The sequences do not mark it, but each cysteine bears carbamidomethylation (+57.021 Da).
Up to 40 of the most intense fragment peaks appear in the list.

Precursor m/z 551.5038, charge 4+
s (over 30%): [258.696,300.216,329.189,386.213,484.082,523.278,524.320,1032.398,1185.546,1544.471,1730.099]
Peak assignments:
ion	m/z
y3 +PGR	329.189
y4 +G	386.213
ID: LM(ox)PDKKDFGYSFPCDGPGR, 60%

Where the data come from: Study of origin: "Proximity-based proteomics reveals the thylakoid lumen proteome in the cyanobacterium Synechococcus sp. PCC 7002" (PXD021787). The study covers Synechococcus sp. and Picosynechococcus sp. PCC 7002. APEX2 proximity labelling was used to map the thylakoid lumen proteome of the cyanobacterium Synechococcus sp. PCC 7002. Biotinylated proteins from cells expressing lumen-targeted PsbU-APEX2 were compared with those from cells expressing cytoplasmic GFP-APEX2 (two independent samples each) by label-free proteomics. Recorded for this sample: strain: PCC 7002; material: cells; medium: A+ medium, 37 °C, continuous light; treatment: biotin-phenol 2.5 mM 30 min then H2O2 10 mM 1 min (APEX2 labelling); extract: streptavidin enrichment of biotinylated proteins, on-bead trypsin digest. Enzymatic digestion was performed using trypsin. MS used: Q Exactive HF-X. Where isotope peaks gave a fragment's charge, it was converted to its singly charged m/z.